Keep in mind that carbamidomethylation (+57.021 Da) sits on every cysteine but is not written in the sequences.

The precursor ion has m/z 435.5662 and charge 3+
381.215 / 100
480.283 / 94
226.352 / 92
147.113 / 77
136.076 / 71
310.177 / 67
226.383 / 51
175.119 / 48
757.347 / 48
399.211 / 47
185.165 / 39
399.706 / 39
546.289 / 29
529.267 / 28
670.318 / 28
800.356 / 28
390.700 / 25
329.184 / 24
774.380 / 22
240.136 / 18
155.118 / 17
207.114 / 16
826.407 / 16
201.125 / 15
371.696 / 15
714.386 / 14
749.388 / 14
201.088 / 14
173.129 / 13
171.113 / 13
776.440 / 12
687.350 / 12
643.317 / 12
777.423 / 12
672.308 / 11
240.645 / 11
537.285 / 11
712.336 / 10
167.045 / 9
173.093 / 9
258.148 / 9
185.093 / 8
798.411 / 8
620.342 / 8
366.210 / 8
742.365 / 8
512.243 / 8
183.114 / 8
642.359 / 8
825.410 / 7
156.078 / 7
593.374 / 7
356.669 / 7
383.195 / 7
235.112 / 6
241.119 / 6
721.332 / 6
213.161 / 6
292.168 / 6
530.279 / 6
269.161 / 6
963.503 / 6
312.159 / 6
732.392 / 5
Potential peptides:
#1 KEAAENS[-18.0106]LVAYK (probable)
PTMs: dehydration on S7
Elemental formula: C58H93N15O19
Monoisotopic mass: 1303.6772 Da
Mass error: -0.3 ppm
Matched intensity: 49%
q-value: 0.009
From protein: 14-3-3 protein epsilon (YWHAE, P62258)
Residues: 142-153
Species: Homo sapiens
Observed mass: 1303.677 Da
Order not fixed by the main ion series: K1-E2, A4-E5
Annotation: 136.076 (Y immonium); 147.113 (y1); 155.118 (internal-S[-18.0106]L-CO); 171.113 (internal-VA); 173.093 (internal-EA-CO); 183.114 (internal-S[-18.0106]L); 185.165 (internal-LV-CO); 201.088 (internal-EA); 213.161 (internal-LV); 240.136 (b2-H2O); 240.645 (y4++); 241.119 (b2-NH3); 258.148 (b2); 292.168 (y2-H2O); 310.177 (y2); 312.159 (b3-NH3); 329.184 (b3); 356.669 (b7++); 381.215 (y3); 383.195 (b4-NH3); 480.283 (y4); 512.243 (b5-NH3); 529.267 (b5); 593.374 (y5); 643.317 (b6); 712.336 (b7); 776.440 (y7); 825.410 (b8)

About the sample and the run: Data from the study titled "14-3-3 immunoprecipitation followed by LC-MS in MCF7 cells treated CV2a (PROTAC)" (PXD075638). The sample material stems from Homo sapiens. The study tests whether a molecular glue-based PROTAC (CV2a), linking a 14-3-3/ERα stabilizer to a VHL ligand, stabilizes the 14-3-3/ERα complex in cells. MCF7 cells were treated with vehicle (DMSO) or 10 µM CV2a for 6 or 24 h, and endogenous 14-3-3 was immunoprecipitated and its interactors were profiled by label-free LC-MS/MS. Recorded for this sample: strain: MCF7; material: cells; extract: pan-14-3-3 immunoprecipitation. Digestion: trypsin. Instrument and fragmentation method: Orbitrap Exploris 480, HCD.